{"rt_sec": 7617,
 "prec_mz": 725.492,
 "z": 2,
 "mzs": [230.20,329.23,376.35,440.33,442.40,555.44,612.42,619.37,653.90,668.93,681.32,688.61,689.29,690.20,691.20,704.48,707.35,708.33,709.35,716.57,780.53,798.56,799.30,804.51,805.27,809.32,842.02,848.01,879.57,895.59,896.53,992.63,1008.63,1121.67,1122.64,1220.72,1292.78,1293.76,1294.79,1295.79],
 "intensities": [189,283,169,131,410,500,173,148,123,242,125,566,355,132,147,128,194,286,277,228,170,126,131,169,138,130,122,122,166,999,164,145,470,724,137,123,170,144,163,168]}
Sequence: [+229.1629]-VILPQVLLGLR [0.99]
PTMs: a TMT 6/10/11-plex tag on the N-terminus
Share of listed intensity explained: 49%
Precursor neutral mass: 1448.969 Da
Residues whose order the peaks leave open: L8-R11
Explained peaks: 798.56 (y7); 895.59 (y8); 1008.63 (y9); 1121.67 (y10); 329.23 (b1); 442.40 (b2); 555.44 (b3); 780.53 (b5); 879.57 (b6); 992.63 (b7); 440.33 (y4-H2O); 716.57 (prec-H2O^2); 896.53 (y8 M+1); 1122.64 (y10 M+1)

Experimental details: Source species: Mus musculus. The proteins had been digested by trypsin. The instrument was LTQ Orbitrap Velos, and the fragmentation method was CID. Expect fragment mass errors of up to 0.5 m/z.